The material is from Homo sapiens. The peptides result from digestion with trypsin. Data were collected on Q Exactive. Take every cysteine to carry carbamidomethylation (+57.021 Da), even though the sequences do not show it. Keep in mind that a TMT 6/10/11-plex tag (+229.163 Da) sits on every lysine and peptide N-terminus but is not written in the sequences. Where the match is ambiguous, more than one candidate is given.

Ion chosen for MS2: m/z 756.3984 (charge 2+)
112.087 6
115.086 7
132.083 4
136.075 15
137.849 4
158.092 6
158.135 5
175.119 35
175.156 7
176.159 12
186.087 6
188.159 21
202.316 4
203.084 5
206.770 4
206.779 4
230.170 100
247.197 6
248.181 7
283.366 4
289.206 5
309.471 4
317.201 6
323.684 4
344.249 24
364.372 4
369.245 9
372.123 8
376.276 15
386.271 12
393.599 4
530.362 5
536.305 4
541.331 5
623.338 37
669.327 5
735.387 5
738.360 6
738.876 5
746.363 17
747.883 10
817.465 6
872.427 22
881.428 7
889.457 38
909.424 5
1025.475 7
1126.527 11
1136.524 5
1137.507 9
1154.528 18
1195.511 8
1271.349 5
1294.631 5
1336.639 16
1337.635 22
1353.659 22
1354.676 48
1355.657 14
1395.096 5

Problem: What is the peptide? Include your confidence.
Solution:
* RTASEDSCK (confidence 99%)

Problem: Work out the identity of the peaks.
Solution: 376.276 [y1] | 536.305 [y2] | 623.338 [y3] | 738.360 [y4] | 1025.475 [y7] | 1126.527 [y8] | 386.271 [b1] | 889.457 [b6] | 1136.524 [b8] | 541.331 [b3-NH3] | 872.427 [b6-NH3] | 530.362 [a3] | 747.883 [p-NH3^2] | 112.087 [imm. R-NH3] | 230.170 [intact tag]

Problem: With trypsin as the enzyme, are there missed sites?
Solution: 1 missed, following R1.